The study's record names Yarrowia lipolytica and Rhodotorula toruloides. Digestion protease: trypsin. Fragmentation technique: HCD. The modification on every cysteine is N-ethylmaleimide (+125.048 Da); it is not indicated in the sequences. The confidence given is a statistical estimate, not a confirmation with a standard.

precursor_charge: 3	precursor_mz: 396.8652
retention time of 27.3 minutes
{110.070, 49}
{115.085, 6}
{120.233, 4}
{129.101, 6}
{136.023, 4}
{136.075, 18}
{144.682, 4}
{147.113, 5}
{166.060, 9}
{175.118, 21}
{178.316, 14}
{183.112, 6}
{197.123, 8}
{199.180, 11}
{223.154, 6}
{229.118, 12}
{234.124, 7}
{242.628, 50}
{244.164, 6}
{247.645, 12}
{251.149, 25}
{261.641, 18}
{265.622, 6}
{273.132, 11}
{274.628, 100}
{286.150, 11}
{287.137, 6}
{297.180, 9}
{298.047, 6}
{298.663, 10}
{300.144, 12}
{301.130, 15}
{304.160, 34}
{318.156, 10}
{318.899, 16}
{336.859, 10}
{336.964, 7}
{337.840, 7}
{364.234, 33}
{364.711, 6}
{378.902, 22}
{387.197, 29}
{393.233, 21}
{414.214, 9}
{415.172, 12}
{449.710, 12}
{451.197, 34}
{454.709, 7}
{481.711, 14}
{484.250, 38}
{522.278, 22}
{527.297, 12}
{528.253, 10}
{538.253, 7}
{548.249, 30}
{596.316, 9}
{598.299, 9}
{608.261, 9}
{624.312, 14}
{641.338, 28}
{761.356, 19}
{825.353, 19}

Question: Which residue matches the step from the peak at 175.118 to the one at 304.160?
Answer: Delta = 129.042; match: glutamate (E) (residue mass 129.043).

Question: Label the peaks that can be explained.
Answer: 175.118 is y1 +R; 304.160 is y2 +E; 451.197 is y3 +M[Oxidation]; 548.249 is y4 +P; 274.628 is y4++; 825.353 is y6 +YN; 481.711 is y7++ +H; 538.253 is y8++ +L; 364.234 is b3 +LLH; 527.297 is b4 +Y; 641.338 is b5 +N; 286.150 is y2-H2O; 287.137 is y2-NH3; 387.197 is y3-CH4SO; 484.250 is y4-CH4SO; 242.628 is y4-CH4SO++; 265.622 is y4-H2O++; 761.356 is y6-CH4SO; 449.710 is y7-CH4SO++; 624.312 is b5-NH3; 199.180 is a2; 223.154 is LH-CO internal; 251.149 is LH internal; 273.132 is HY-CO internal; 301.130 is HY internal; 414.214 is LHY internal; 415.172 is HYN internal; 528.253 is LHYN internal; 110.070 is H immonium; 136.075 is Y immonium

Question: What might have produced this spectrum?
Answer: LLHYNPM[Oxidation]ER (99%)

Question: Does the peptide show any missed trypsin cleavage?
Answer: No.

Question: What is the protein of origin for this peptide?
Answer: DNA-directed RNA polymerases I, II, and III subunit RPABC5 (AAT19DRAFT_11859, A0A061BAN5, Rhodotorula toruloides), residues 59 to 67.

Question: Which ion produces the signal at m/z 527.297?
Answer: The m/z 527.297 peak is b4, meaning the first 4 residues (LLHY), charge 1+.